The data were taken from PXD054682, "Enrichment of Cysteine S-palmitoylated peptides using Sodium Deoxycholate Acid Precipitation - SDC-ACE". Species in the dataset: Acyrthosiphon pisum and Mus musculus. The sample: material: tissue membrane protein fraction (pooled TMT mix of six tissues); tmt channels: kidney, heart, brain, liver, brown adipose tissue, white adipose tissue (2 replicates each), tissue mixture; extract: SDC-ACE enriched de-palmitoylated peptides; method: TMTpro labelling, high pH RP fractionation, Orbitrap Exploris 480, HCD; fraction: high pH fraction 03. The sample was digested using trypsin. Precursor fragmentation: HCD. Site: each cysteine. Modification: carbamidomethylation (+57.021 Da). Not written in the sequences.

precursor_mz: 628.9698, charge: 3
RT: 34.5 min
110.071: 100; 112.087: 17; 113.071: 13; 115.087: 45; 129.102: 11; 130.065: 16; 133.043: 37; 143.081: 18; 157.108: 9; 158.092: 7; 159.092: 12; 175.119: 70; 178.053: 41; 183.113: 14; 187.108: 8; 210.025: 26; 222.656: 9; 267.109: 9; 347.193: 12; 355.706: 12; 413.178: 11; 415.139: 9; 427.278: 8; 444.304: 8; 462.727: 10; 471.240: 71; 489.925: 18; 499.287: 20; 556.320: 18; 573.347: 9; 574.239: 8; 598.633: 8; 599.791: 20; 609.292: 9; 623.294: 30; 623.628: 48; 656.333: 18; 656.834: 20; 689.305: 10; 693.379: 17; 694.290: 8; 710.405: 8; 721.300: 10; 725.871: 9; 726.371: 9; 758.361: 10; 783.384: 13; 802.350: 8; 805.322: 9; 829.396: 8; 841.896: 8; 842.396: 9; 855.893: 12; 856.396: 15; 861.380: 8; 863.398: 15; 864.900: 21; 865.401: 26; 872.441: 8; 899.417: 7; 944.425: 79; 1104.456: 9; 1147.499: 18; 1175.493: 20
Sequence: AACDRLAADCAHELRR
Chance of being right: 99%
Formula: C74H125N29O25S2
Calculated mass: 1883.8843 Da
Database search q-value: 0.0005
Source protein: Dehydrogenase/reductase SDR family member 1 (Dhrs1, Q99L04)
Measured neutral mass: 1883.888 Da
Residues whose order the peaks leave open: C3-R5, L14-R15
Fragment assignments:
| m/z | ion |
|---|---|
| 110.071 | imm H |
| 944.425 | b9 |
| 471.240 | y7²⁺ |
| 175.119 | y1 |
| 623.628 | precursor-NH3³⁺ 13C |
| 115.087 | a2 |
| 133.043 | imm C(cam) |
| 623.294 | precursor-NH3³⁺ |
| 599.791 | y10²⁺ |
| 1175.493 | b11 |
| 656.834 | y11²⁺ 13C |
| 143.081 | b2 |
| 656.333 | y11²⁺ |
| 556.320 | y4-NH3 |
| 1147.499 | a11 |
| 693.379 | y5-NH3 |
| 112.087 | imm R-NH3 |
| 856.396 | b15²⁺ 13C |
| 863.398 | y14-NH3²⁺ |
| 783.384 | y13-NH3²⁺ |
| 347.193 | y5-NH3²⁺ |
| 855.893 | b15²⁺ |
| 355.706 | y5²⁺ |
| 462.727 | y7-NH3²⁺ |
| 758.361 | b7 |
| 721.300 | b13²⁺ |
| 222.656 | y3²⁺ |
| 157.108 | y1-H2O |
| 573.347 | y4 |
| 726.371 | y12-NH3²⁺ 13C |
| 1104.456 | b10 |
| 725.871 | y12-NH3²⁺ |
| 267.109 | internal HE |
| 574.239 | b5 |
| 710.405 | y5 |
| 444.304 | y3 |
| 427.278 | y3-NH3 |
| 829.396 | b8 |
| 158.092 | y1-NH3 |